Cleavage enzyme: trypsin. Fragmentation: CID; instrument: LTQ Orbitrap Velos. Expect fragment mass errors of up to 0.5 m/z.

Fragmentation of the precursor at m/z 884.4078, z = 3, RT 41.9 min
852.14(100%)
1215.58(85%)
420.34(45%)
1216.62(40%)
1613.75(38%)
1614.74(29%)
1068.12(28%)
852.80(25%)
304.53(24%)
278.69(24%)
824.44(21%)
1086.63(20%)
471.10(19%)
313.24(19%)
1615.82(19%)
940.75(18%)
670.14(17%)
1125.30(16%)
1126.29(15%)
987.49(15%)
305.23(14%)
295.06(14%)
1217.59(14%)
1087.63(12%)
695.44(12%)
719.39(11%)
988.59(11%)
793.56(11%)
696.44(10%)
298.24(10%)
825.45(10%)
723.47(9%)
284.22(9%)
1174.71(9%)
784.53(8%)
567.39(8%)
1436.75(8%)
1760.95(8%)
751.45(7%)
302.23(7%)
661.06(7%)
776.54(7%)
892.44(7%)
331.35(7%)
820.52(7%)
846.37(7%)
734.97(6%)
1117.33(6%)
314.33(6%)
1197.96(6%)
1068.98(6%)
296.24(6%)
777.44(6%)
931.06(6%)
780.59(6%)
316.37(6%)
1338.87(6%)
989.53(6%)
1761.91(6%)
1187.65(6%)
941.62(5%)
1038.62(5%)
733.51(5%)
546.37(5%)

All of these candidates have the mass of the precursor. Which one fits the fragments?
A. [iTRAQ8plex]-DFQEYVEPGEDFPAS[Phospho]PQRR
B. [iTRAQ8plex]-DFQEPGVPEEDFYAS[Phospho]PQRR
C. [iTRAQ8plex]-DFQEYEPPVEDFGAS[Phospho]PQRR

Answer: A

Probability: 98%
Labelled peaks:
852.14	p-H3PO4+++
1215.58	b7
420.34	b1
1216.62	b7 isotope
1613.75	b11
1614.74	b11 isotope
278.69	y4++
824.44	b4
1086.63	b6
313.24	y2-H2O or y5-H3PO4++
670.14	y12-H3PO4++ or y11++
987.49	b5
1087.63	b6 isotope
695.44	b3
988.59	b5 isotope
793.56	y7-H3PO4
825.45	b4 isotope
723.47	y5
284.22	b2++
567.39	b2
1436.75	y12
1760.95	b12
331.35	y2
1761.91	b12 isotope
1187.65	a7
1038.62	y8